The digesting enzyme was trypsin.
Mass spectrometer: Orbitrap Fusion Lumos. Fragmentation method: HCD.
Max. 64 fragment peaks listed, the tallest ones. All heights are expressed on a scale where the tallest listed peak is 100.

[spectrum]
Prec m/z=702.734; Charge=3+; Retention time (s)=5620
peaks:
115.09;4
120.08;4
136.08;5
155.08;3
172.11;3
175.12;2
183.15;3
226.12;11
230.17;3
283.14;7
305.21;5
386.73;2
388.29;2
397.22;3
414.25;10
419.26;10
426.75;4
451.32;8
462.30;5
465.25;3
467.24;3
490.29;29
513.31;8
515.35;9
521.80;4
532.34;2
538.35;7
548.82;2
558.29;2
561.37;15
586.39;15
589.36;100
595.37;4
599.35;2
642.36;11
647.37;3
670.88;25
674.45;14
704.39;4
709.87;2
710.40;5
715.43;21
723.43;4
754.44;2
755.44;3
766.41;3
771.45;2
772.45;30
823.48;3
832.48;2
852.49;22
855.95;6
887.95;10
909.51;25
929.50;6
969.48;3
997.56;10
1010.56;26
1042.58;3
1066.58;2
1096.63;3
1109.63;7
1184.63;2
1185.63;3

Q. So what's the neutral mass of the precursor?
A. M = (m/z − 1.00728) × 3 = 2105.180 Da.

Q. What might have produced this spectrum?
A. (tmtpro)-PLAEGPQVTGPIEVPAAR
Match confidence: 99%

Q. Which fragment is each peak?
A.
- 175.12: y1 +R
- 414.25: y4 +PAA
- 513.31: y5 +V
- 642.36: y6 +E
- 755.44: y7 +I
- 852.49: y8 +P
- 426.75: y8²⁺
- 909.51: y9 +G
- 1010.56: y10 +T
- 1109.63: y11 +V
- 515.35: b2 +(tmtpro)-PL
- 586.39: b3 +A
- 715.43: b4 +E
- 772.45: b5 +G
- 997.56: b7 +PQ
- 1096.63: b8 +V
- 397.22: y4-NH3
- 754.44: b5-H2O
- 283.14: int. GPQ
- 305.21: intact tag

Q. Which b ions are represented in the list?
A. b2, b3, b4, b5, b7 and b8.

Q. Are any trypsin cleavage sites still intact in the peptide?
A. Zero missed sites.

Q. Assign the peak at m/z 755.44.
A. m/z 755.44 is due to y7, that is, the last 7 residues (IEVPAAR), charge 1+.

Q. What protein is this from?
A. Cysteine-rich protein 2 (CRIP2, P52943), residues 80 to 97.